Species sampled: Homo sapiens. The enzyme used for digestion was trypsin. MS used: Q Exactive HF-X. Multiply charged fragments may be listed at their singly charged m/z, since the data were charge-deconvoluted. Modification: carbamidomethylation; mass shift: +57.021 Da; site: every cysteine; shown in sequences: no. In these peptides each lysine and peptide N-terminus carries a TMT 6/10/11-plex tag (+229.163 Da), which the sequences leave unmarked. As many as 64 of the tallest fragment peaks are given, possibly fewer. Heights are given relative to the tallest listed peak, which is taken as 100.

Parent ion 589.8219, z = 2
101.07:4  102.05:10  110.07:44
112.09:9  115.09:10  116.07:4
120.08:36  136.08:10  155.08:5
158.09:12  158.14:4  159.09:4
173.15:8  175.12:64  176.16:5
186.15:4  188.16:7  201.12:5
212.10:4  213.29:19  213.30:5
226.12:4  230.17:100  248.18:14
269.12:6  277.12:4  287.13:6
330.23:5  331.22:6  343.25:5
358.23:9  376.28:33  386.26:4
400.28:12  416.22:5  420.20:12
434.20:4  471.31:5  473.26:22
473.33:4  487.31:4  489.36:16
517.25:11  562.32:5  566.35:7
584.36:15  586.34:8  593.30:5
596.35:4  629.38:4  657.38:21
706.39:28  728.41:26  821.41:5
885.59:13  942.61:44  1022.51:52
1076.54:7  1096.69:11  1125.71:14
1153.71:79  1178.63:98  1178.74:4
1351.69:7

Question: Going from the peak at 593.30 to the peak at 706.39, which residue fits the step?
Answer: The residue mass of leucine or isoleucine (L/I) is 113.08, which matches the gap of 113.09.

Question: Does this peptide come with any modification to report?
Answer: No, none to report.

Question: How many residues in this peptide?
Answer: Length: 8 residues.

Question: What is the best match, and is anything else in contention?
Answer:
  QDLAAFER [99%]

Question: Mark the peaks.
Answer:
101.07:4[Q immonium]  102.05:10[E immonium]  110.07:44[unassigned]
112.09:9[R-NH3 immonium]  115.09:10[unassigned]  116.07:4[unassigned]
120.08:36[F immonium]  136.08:10[unassigned]  155.08:5[unassigned]
158.09:12[y1-NH3]  158.14:4[unassigned]  159.09:4[unassigned]
173.15:8[unassigned]  175.12:64[y1]  176.16:5[unassigned]
186.15:4[unassigned]  188.16:7[unassigned]  201.12:5[unassigned]
212.10:4[unassigned]  213.29:19[unassigned]  213.30:5[unassigned]
226.12:4[unassigned]  230.17:100[tag ion]  248.18:14[unassigned]
269.12:6[unassigned]  277.12:4[unassigned]  287.13:6[y2-NH3]
330.23:5[a1]  331.22:6[unassigned]  343.25:5[unassigned]
358.23:9[b1]  376.28:33[unassigned]  386.26:4[unassigned]
400.28:12[unassigned]  416.22:5[unassigned]  420.20:12[unassigned]
434.20:4[y3-NH3]  471.31:5[unassigned]  473.26:22[b2]
473.33:4[unassigned]  487.31:4[unassigned]  489.36:16[unassigned]
517.25:11[unassigned]  562.32:5[unassigned]  566.35:7[unassigned]
584.36:15[unassigned]  586.34:8[b3]  593.30:5[y5]
596.35:4[unassigned]  629.38:4[a4]  657.38:21[b4]
706.39:28[y6]  728.41:26[b5]  821.41:5[y7]
885.59:13[unassigned]  942.61:44[unassigned]  1022.51:52[unassigned]
1076.54:7[unassigned]  1096.69:11[unassigned]  1125.71:14[unassigned]
1153.71:79[unassigned]  1178.63:98[prec]  1178.74:4[unassigned]
1351.69:7[unassigned]

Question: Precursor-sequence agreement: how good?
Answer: Calculated m/z: 589.8220; error: -0.2 ppm.